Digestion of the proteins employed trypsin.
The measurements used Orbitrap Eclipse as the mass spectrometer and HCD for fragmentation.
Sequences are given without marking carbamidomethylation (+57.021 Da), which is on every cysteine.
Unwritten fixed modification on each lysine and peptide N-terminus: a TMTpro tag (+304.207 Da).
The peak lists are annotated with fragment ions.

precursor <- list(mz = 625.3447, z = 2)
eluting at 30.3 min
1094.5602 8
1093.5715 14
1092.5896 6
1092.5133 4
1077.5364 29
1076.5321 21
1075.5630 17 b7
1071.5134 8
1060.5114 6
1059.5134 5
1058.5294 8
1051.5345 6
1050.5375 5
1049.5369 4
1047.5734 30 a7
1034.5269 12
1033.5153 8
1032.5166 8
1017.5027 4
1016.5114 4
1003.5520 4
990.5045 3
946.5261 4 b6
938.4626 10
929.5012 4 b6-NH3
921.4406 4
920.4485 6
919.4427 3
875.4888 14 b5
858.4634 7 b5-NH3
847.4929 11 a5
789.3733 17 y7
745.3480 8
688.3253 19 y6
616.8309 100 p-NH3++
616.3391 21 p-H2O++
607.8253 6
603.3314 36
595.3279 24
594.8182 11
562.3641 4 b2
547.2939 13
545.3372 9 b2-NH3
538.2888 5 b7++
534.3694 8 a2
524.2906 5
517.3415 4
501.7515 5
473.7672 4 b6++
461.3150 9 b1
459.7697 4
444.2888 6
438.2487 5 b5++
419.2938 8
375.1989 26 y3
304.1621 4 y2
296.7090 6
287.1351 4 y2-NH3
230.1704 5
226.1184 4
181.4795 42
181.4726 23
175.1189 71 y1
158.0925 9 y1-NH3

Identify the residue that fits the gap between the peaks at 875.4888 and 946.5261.
The interval measures 71.0373 and matches alanine (A), residue mass 71.0371.

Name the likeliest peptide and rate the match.
RTPSEAER, probability 0.90

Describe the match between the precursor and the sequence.
From the calculated m/z, 625.3446, an error of +0.1 ppm follows.

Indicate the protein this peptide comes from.
Numb-like protein (NUMBL, Q9Y6R0, Homo sapiens), residues 408 to 415; it is shared, with other genes numbering 1.

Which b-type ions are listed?
b1, b2, b5, b6 and b7.